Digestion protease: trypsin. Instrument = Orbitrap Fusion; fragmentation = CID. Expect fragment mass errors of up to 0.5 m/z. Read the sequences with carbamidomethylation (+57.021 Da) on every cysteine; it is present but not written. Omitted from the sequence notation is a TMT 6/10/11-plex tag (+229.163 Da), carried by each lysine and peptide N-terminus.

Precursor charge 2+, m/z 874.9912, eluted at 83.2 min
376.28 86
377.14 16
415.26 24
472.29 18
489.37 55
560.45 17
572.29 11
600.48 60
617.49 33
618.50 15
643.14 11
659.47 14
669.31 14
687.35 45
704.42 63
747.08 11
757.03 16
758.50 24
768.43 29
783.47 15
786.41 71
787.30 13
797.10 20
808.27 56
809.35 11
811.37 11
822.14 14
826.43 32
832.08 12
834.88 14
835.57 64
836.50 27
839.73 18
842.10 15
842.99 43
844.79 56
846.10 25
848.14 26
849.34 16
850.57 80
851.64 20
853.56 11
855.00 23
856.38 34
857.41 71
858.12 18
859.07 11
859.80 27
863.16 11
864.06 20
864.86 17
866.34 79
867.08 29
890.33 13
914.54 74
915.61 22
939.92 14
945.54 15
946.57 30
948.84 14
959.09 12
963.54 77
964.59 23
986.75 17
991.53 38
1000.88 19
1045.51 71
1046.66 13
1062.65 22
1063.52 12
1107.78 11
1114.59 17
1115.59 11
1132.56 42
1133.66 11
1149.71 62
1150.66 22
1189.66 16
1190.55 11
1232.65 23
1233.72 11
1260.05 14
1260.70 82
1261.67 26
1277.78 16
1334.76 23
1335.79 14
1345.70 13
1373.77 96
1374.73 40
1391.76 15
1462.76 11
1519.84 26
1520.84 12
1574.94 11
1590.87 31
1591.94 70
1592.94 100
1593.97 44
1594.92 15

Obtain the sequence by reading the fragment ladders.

The precursor at m/z 874.9912 with charge 2+ has a neutral mass of 1747.968 Da.

Start at 19.018 (water plus a proton) and follow the y series from the C-terminus:
y1 376.28: +357.26 = K(+229.16)
y2 489.37: +113.09 = L/I
y3 560.45: +71.08 = A
y4 617.49: +57.04 = G
y5 704.42: +86.93 = S
y6 835.57: +131.15 = M
y7 963.54: +127.97 = Q
y8 1062.65: +99.11 = V
y9 1149.71: +87.06 = S
y10 1277.78: +128.07 = Q
y11 1334.76: +56.98 = G
y12 1462.76: +128.00 = Q
Delta (MH+ - last y): 286.22 = G with the terminal +229.16

Reading from the N-terminal end, the b series starts at a proton (1.007):
b2 415.26: +414.25 = a gap (could be A + N, or G + Q, after taking off the terminal +229.16, in either order)
b3 472.29: +57.03 = G
b4 600.48: +128.19 = Q
b5 687.35: +86.87 = S
b6 786.41: +99.06 = V
b7 914.54: +128.13 = Q
b8 1045.51: +130.97 = M
b9 1132.56: +87.05 = S
b10 1189.66: +57.10 = G
b11 1260.70: +71.04 = A
b12 1373.77: +113.07 = L/I
Last b ion to whole peptide (MH+, less water): 357.19 = K(+229.16)

The assignment is GQGQSVQMSGAIK, and calculation gives its mass as 1747.966 Da. These steps cannot tell L from I.

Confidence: very high, 99%
Explained peaks:
1373.77 → b12
376.28 → y1
1260.70 → b11
866.34 → p-H2O^2
963.54 → y7
914.54 → b7
1045.51 → b8
786.41 → b6
835.57 → y6
704.42 → y5
1149.71 → y9
600.48 → b4
489.37 → y2
687.35 → b5
1132.56 → b9
1374.73 → b12 iso1
617.49 → y4
768.43 → b6-H2O
836.50 → y6 iso1
1261.67 → b11 iso1
415.26 → b2
1334.76 → y11
964.59 → y7 iso1
1232.65 → a11
915.61 → b7 iso1
1062.65 → y8
1150.66 → y9 iso1
472.29 → b3
1114.59 → b9-H2O
560.45 → y3
377.14 → y1 iso1
1277.78 → y10
1189.66 → b10
618.50 → y4 iso1
945.54 → y7-H2O
1335.79 → y11 iso1
669.31 → b5-H2O
1345.70 → a12
787.30 → b6 iso1
1046.66 → b8 iso1
1063.52 → y8 iso1
1133.66 → b9 iso1
1462.76 → y12
1190.55 → b10 iso1
572.29 → a4